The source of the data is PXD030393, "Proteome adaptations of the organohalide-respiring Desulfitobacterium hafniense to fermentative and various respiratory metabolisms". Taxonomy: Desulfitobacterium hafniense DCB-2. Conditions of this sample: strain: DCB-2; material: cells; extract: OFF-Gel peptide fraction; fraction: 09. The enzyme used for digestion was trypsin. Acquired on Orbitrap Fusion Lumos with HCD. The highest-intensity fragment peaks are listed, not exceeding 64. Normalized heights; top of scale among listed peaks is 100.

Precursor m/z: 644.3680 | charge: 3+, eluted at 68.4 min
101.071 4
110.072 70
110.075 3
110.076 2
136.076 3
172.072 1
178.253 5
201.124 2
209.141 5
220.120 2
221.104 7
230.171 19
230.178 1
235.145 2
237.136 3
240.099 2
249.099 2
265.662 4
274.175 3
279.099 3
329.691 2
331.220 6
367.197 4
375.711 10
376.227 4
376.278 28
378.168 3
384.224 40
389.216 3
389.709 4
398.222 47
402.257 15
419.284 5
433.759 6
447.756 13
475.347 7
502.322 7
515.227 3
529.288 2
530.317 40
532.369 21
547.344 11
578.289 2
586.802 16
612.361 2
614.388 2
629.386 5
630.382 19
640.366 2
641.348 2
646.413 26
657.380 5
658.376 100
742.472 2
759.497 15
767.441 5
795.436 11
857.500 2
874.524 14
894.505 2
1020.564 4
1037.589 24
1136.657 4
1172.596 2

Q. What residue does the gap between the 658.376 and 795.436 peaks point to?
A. Difference 137.060, in line with histidine (H) (residue mass 137.059).

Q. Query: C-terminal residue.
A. That is lysine (K).

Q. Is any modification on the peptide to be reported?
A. Yes. Mods: a TMT 6/10/11-plex tag on the N-terminus and a TMT 6/10/11-plex tag on K13.

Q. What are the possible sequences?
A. (tmt)-TAQQHVYDINGVK(tmt), probability 0.99

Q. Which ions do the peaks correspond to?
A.
immonium Q	101.071
immonium H	110.072
immonium Y	136.076
internal-NG	172.072
internal-HV-CO	209.141
whole tag	230.171
internal-HV	237.136
internal-YD	279.099
b1	331.220
y1	376.278
internal-VYD	378.168
internal-INGV	384.224
b5-H2O²⁺	389.216
b5-NH3²⁺	389.709
b5²⁺	398.222
b2	402.257
b6²⁺	447.756
y2	475.347
a3	502.322
internal-HVYD	515.227
b7²⁺	529.288
b3	530.317
y3	532.369
b8-NH3²⁺	578.289
b8²⁺	586.802
y4-NH3	629.386
a4	630.382
b4-H2O	640.366
b4-NH3	641.348
y4	646.413
b4	658.376
y5-NH3	742.472
y5	759.497
a5	767.441
b5	795.436
y6-NH3	857.500
y6	874.524
b6	894.505
y7-NH3	1020.564
y7	1037.589
y8	1136.657
b8	1172.596

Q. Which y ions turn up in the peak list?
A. y1, y2, y3, y4, y5, y6, y7 and y8.